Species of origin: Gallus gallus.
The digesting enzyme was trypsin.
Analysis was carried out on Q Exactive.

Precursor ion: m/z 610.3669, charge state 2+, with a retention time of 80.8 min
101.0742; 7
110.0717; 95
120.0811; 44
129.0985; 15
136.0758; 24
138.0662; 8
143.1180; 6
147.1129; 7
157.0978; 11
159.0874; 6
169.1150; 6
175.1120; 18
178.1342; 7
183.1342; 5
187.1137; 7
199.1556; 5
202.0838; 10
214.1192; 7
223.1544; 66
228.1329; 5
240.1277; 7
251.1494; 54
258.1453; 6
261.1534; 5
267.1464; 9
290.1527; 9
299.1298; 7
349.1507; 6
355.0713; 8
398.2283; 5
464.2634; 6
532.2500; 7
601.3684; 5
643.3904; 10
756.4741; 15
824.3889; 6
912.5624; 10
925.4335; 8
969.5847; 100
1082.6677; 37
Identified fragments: 110.0717 is imm H | 157.0978 is internal-GV | 214.1192 is internal-GGV | 223.1544 is a2 | 228.1329 is internal-NI | 251.1494 is b2 | 464.2634 is b5 | 601.3684 is precursor-H2O²⁺ | 643.3904 is y6 | 756.4741 is y7 | 912.5624 is y9 | 969.5847 is y10 | 1082.6677 is y11
Plausible peptides:
#1 HLGGVLAVANIR (0.90)
Calculated mass: 1218.7197 Da
Error: -0.4 ppm
Intensity explained: 62%
Backbone bonds with an ion: 5 of 11
Observed mass: 1218.719 Da